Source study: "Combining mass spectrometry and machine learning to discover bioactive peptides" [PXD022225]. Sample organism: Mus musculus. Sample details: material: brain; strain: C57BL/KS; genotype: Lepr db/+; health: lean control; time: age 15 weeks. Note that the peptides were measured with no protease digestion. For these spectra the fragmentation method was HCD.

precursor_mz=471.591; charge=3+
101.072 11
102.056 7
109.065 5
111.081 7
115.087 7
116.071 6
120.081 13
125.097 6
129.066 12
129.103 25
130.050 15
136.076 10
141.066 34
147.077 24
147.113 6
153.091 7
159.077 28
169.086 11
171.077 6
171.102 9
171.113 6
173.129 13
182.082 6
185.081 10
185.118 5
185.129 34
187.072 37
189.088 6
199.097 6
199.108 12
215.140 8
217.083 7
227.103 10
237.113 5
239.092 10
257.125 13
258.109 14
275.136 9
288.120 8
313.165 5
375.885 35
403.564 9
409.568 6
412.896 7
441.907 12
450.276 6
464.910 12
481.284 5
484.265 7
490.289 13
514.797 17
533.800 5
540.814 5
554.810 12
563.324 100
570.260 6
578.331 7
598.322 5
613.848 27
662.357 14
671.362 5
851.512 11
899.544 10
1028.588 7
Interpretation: ADTPENLRLKQQ
How sure: 99%
Mods: none
Calculated monoisotopic mass: 1411.7419 Da
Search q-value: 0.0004
Neutral mass: 1411.751 Da
Order not shown by the fragments: N6-K10
Peak labels: 101.072 [Imm-Q] | 102.056 [Imm-E] | 129.066 [y1-H2O] | 130.050 [y1-NH3] | 147.077 [y1] | 159.077 [a2] | 171.113 [internal TP-CO] | 187.072 [b2] | 189.088 [internal DT-CO] | 199.108 [internal TP] | 217.083 [internal DT] | 227.103 [internal PE] | 257.125 [y2-H2O] | 258.109 [y2-NH3] | 275.136 [y2] | 288.120 [b3] | 375.885 [y9^3] | 409.568 [y10^3] | 450.276 [y7^2] | 514.797 [y8^2] | 554.810 [y9-NH3^2] | 563.324 [y9^2] | 613.848 [y10^2] | 662.357 [y11-H2O^2] | 671.362 [y11^2] | 899.544 [y7] | 1028.588 [y8]